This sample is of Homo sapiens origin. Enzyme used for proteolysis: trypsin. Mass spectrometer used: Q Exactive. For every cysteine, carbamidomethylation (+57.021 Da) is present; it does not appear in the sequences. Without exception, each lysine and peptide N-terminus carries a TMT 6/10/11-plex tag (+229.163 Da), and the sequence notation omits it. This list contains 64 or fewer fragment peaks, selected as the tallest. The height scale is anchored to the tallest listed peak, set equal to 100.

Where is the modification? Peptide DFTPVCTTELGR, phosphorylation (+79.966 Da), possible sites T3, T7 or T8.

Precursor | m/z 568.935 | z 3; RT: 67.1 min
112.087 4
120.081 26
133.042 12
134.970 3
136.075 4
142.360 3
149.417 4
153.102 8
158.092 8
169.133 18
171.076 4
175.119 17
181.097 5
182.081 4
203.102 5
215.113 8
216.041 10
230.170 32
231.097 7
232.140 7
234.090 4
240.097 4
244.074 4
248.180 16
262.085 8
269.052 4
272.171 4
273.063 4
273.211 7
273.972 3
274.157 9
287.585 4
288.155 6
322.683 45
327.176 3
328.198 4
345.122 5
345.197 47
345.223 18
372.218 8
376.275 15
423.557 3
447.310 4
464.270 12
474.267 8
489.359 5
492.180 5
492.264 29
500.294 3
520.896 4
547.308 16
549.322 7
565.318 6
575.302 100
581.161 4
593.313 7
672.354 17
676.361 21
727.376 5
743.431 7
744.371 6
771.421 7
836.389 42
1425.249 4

The evidence from y6 at 676.361 and y7 at 836.389 fits T3 and not T7. What is seen for y6 at 676.361 and y7 at 836.389 fits T3 and does not fit T8. It sits on T3: DFT[Phospho]PVCTTELGR.

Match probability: 0.99
Assigned peaks: 112.087 (imm. R-NH3), 120.081 (imm. F), 133.042 (imm. C(cam)), 158.092 (y1-NH3), 175.119 (y1), 203.102 (int(TT)), 215.113 (y2-NH3), 230.170 (whole tag), 231.097 (int(TE)), 232.140 (y2), 234.090 (int(CT-CO)), 244.074 (int(CT-H2O)), 262.085 (int(CT)), 328.198 (y3-NH3), 345.197 (b1), 345.223 (y3), 464.270 (a2), 474.267 (y4), 492.264 (b2), 575.302 (b3-H3PO4), 672.354 (b4-H3PO4), 676.361 (y6), 771.421 (b5-H3PO4), 836.389 (y7)